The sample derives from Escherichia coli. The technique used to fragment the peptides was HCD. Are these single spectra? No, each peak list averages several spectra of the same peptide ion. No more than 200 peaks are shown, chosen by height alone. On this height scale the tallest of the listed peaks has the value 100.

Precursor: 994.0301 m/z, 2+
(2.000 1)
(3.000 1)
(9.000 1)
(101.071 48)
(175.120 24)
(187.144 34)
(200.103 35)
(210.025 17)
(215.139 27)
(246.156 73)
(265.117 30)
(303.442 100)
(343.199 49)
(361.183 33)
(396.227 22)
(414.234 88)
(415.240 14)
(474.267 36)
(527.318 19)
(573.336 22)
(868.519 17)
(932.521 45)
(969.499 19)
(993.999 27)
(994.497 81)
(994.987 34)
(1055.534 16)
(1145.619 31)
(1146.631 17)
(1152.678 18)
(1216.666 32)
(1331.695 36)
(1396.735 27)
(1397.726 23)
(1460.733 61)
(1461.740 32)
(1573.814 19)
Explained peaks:
- imm Q, 101.071
- y1, 175.120
- a2, 187.144
- int(QA), 200.103
- b2, 215.139
- y2, 246.156
- b3, 343.199
- y3, 361.183
- b4-H2O, 396.227
- b4, 414.234
- b4 13C, 415.240
- y4, 474.267
- b5, 527.318
- y5, 573.336
- y8-CH4SO, 868.519
- y8, 932.521
- b10, 1055.534
- y10, 1145.619
- y10 13C, 1146.631
- y11-CH4SO, 1152.678
- y11, 1216.666
- y12, 1331.695
- y13-CH4SO, 1396.735
- y13-CH4SO 13C, 1397.726
- y13, 1460.733
- y13 13C, 1461.740
- y14, 1573.814
Candidates: {"TLQAIEDANVVM[Oxidation]LVIDAR": 0.99}
Monoisotopic mass: 1986.0456 Da | Explained intensity: 74% | Species: Escherichia coli | Residues whose order the peaks leave open: T1-L2, N9-V10, V11-L13